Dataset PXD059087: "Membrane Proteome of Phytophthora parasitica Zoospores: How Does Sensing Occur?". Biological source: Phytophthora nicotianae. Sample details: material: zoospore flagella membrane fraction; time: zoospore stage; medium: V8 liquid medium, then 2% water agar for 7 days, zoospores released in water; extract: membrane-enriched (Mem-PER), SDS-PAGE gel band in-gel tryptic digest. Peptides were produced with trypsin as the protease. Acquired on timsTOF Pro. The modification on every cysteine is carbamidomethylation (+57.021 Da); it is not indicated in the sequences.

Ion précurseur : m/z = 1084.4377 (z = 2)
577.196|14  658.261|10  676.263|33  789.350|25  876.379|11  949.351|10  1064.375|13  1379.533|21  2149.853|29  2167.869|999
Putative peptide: SGMGDEVLSDLDDDDADQDR
Probability: 90%
Bonds covered: 6 of 19
Peak labels: b6 at 577.196 | b7-H2O at 658.261 | b7 at 676.263 | b8 at 789.350 | b9 at 876.379 | y8 at 949.351 | y9 at 1064.375 | y12 at 1379.533 | p at 2167.869